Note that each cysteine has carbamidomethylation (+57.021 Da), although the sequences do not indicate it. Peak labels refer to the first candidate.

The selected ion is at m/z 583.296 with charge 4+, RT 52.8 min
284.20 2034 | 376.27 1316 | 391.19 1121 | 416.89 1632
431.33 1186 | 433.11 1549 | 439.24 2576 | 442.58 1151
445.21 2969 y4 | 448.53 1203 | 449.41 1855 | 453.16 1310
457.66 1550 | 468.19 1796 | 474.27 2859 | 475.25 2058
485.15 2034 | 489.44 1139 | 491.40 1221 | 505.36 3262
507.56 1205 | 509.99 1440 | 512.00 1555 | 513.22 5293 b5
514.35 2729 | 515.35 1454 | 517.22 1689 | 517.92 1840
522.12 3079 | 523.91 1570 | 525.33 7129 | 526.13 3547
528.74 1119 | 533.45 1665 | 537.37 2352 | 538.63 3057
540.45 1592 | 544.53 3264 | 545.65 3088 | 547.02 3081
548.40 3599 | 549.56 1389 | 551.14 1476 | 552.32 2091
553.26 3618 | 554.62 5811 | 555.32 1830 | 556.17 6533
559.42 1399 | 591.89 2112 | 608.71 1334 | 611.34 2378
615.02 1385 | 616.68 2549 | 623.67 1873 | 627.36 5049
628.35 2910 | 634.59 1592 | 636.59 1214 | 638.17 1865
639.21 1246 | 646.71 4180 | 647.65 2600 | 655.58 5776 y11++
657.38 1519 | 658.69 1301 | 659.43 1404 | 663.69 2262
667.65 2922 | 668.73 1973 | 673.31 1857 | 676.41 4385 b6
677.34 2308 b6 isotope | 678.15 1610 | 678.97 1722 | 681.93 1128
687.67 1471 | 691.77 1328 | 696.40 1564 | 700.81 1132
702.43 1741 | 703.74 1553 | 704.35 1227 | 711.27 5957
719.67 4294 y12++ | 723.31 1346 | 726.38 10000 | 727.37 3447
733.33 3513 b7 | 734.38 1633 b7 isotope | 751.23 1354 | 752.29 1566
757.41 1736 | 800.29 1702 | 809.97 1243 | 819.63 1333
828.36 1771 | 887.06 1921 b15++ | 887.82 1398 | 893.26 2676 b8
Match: DARVAYGCQQAYKM(ox)NILKKG [0.99]
Molecular formula: C100H164N30O30S2; Calculated monoisotopic mass: 2329.1671 Da; Matched intensity: 15%; Bonds covered: 7 of 19; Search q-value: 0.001; Source protein: Pyruvate kinase (pyk1, Q10208); Protein positions: 465-484; Protein's organism: Schizosaccharomyces pombe; Neutral mass: 2329.155 Da

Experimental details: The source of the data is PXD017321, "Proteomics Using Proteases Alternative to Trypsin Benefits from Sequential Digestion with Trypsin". Origin (species): Schizosaccharomyces pombe OY26. Recorded for this sample: strain: oy26; material: whole cell lysate; extract: in-gel digest with AspN. The enzyme used for digestion was Asp-N. Tandem mass spectra were obtained on LTQ Orbitrap Elite by means of CID fragmentation. Fragments were measured at unit resolution, so match them within 0.5 m/z.